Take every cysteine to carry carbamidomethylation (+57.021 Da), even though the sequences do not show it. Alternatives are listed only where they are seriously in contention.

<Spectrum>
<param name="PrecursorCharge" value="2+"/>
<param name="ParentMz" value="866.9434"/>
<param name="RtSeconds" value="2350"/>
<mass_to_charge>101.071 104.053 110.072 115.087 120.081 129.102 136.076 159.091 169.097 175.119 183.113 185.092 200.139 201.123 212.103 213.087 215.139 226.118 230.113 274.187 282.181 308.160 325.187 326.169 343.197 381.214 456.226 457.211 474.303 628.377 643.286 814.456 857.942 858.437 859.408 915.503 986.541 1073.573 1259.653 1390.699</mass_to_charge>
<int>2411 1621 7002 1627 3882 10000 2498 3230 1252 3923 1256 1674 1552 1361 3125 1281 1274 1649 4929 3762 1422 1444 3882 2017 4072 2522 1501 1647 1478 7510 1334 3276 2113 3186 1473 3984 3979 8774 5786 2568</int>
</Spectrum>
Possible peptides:
- QTLMWSATWPKEVR 0.99
Modified residues: none
Chemical formula: C79H121N21O21S
Calculated mass: 1731.8767 Da
Intensity explained: 66%
Bond coverage: 10 of 13
Observed mass: 1731.872 Da
Order not shown by the fragments: Q1-T2, P10-E12
Fragment matches:
1073.57 → y9
628.38 → y5
1259.65 → y10
230.11 → b2
343.20 → b3
915.50 → y7
986.54 → y8
175.12 → y1
325.19 → b3-H2O
274.19 → y2
814.46 → y6
159.09 → Imm-W
858.44 → precursor-NH3++
212.10 → b2-H2O
1390.70 → y11
101.07 → a1
857.94 → precursor-H2O++
326.17 → b3-NH3
457.21 → b4-NH3
104.05 → Imm-M
456.23 → b4-H2O
643.29 → b5-NH3
213.09 → b2-NH3
215.14 → internal-TL

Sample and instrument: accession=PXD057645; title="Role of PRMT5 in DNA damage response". Organism(s): Homo sapiens. enzyme=trypsin. The spectra come from Orbitrap Exploris 240, and fragmentation was by HCD.